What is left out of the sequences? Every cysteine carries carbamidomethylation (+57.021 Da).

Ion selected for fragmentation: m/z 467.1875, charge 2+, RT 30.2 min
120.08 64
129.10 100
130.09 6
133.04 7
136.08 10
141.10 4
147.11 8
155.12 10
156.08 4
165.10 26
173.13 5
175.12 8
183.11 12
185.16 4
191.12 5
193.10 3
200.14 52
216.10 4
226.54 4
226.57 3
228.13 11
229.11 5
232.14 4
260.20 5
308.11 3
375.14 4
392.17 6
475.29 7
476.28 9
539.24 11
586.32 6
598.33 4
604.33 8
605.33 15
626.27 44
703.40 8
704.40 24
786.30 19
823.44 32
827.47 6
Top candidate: FCSFCGR
Estimated confidence: confident, 99%
Mods: only the fixed ones | Elemental formula: C39H56N12O11S2 | Calculated monoisotopic mass: 932.3633 Da | Precursor error: -3.0 ppm | Bonds covered: 6 of 6 | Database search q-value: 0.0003 | Source protein: ATP-dependent Clp protease ATP-binding subunit ClpX (clpX, H9UCB7) | Organism: Fervidobacterium pennivorans | Neutral mass: 932.360 Da | Residues the ladder does not order: none
Ions assigned:
120.08 64 immonium F
129.10 100 ?
130.09 6 ?
133.04 7 immonium C(cam)
136.08 10 ?
141.10 4 ?
147.11 8 ?
155.12 10 ?
156.08 4 ?
165.10 26 ?
173.13 5 ?
175.12 8 y1
183.11 12 ?
185.16 4 ?
191.12 5 ?
193.10 3 ?
200.14 52 ?
216.10 4 ?
226.54 4 ?
226.57 3 ?
228.13 11 ?
229.11 5 ?
232.14 4 y2
260.20 5 ?
308.11 3 b2
375.14 4 y3-NH3
392.17 6 y3
475.29 7 ?
476.28 9 ?
539.24 11 y4
586.32 6 ?
598.33 4 ?
604.33 8 ?
605.33 15 ?
626.27 44 y5
703.40 8 ?
704.40 24 ?
786.30 19 y6
823.44 32 ?
827.47 6 ?

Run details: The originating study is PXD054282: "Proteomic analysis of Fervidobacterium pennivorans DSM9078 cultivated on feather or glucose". Sample organism: Fervidobacterium pennivorans DSM 9078. The sample: strain: DSM 9078; genome: CP003260. Protease for the digest: trypsin. Tandem mass spectra were obtained on Orbitrap Exploris 480.